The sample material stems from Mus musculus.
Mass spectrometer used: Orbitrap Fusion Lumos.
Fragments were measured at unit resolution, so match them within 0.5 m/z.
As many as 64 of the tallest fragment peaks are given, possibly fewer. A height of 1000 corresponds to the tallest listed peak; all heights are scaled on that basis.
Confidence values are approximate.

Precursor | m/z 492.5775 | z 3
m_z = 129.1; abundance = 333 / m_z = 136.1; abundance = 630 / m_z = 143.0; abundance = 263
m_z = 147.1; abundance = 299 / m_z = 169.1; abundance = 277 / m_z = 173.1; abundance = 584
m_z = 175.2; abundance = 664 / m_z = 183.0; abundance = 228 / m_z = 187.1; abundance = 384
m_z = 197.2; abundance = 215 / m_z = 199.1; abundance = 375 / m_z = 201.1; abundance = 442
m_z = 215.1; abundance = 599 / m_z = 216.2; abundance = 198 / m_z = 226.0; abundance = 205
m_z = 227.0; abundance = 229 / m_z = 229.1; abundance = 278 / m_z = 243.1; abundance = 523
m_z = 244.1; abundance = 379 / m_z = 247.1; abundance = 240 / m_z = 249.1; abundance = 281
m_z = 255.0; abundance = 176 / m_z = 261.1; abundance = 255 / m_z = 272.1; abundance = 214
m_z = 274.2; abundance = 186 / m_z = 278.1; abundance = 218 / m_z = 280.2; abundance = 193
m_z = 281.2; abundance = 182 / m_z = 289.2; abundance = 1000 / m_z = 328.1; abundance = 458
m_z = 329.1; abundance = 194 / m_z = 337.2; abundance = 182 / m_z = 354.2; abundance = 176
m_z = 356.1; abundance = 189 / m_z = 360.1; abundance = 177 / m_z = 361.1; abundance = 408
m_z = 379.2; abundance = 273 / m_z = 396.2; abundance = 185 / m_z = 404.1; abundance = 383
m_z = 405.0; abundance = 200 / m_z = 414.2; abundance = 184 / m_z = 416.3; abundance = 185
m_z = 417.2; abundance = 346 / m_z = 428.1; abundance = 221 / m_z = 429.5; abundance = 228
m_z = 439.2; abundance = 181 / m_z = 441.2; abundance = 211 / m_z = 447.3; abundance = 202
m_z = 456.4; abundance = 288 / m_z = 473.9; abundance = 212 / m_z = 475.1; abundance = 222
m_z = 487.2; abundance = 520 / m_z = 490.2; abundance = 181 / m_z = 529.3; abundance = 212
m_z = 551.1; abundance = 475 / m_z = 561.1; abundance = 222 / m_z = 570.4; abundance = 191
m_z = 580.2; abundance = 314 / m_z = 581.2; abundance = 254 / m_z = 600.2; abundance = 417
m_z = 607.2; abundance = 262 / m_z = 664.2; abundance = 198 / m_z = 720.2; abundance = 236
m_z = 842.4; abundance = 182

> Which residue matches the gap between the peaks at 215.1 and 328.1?
For a gap of 113.0, the match is leucine or isoleucine (L/I), with residue mass 113.1.

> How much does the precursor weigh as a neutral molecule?
Multiplying (m/z − 1.00728) by 3 gives a neutral mass of 1474.711 Da.

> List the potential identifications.
VDILENQLM[Oxidation]DNR
Conf.: 0.99

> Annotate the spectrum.
y1: 175.2
a2: 187.1
b2: 215.1
y2-NH3: 272.1
y2: 289.2
b3: 328.1
y3: 404.1
b5: 570.4
y5: 664.2

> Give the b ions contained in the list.
b2, b3 and b5.

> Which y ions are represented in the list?
y1, y2, y3 and y5.